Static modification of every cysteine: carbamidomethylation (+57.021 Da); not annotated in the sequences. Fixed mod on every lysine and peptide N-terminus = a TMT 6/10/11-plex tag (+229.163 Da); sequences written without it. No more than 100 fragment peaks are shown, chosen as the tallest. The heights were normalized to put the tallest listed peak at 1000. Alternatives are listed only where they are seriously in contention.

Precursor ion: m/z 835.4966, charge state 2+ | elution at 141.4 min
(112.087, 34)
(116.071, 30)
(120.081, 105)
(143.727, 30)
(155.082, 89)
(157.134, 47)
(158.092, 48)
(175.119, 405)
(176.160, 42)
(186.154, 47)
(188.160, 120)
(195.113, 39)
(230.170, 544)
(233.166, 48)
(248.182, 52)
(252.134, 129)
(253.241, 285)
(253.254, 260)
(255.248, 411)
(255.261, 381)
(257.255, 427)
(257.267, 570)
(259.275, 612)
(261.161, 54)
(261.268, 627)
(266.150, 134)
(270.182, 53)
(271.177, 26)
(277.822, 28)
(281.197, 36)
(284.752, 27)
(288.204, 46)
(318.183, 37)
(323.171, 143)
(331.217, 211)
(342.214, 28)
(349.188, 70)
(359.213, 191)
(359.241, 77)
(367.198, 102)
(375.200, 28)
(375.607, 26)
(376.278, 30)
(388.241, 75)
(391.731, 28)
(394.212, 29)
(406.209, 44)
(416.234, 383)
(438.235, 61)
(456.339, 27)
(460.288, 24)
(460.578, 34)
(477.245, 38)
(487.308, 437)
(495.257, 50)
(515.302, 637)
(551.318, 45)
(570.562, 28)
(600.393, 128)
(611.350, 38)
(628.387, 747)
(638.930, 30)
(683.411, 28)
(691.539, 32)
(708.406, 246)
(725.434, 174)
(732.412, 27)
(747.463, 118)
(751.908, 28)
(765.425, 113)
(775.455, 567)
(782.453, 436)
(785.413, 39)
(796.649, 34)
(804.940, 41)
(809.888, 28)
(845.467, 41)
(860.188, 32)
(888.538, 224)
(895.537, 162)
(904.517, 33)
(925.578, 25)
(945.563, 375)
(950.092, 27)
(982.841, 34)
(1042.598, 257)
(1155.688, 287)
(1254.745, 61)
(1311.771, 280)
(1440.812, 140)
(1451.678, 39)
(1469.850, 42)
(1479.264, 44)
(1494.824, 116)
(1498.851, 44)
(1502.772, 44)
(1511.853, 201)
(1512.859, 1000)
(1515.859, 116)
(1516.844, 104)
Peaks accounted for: 112.087 -> immonium R-NH3, 120.081 -> immonium F, 155.082 -> int. GP, 158.092 -> y1-NH3, 175.119 -> y1, 195.113 -> int. PP, 230.170 -> tag ion, 233.166 -> int. IF-CO, 252.134 -> int. GPP, 261.161 -> int. IF, 266.150 -> int. PPA, 270.182 -> int. GVI, 271.177 -> y2-NH3, 288.204 -> y2, 318.183 -> int. FIG, 323.171 -> int. GPPA, 331.217 -> a1, 342.214 -> y3-NH3, 359.213 -> b1, 359.241 -> y3, 367.198 -> int. PPAT, 388.241 -> a2, 391.731 -> y8^2, 416.234 -> b2, 438.235 -> int. PPATA, 460.288 -> y4, 487.308 -> a3, 515.302 -> b3, 551.318 -> int. PPATAI, 600.393 -> a4, 611.350 -> y6-NH3, 628.387 -> b4, 708.406 -> y7-NH3, 725.434 -> y7, 747.463 -> a5, 765.425 -> y8-NH3, 775.455 -> b5, 782.453 -> y8, 888.538 -> b6, 895.537 -> y9, 945.563 -> b7, 1155.688 -> y11
Candidate: EGVIFIGPPATAIR 99%
Mods: only the fixed ones
Elemental formula: C75[13C]4H129N18[15N]O20
Calculated mass: 1668.9766 Da
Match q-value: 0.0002
Protein: 3-methylcrotonyl-CoA carboxylase alpha subunit (MGAL_10B020298, A0A8B6HQN1)
Species: Mytilus galloprovincialis
Measured neutral mass: 1668.979 Da

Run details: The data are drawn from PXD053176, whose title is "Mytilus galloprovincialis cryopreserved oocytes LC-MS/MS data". The sample analysed here came from Mytilus galloprovincialis. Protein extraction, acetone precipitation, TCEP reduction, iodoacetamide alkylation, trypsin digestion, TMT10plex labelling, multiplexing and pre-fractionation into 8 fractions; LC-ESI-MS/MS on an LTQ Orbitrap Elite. Sample details: material: oocytes; multiplexed conditions: seawater control, DMSO 1.5 M, ethylene glycol 1.5 M, each cryoprotectant with flash freezing or monitored slow freezing; fraction: 6. Digestion protease: trypsin. The mass spectrometer used for acquisition was LTQ Orbitrap Elite.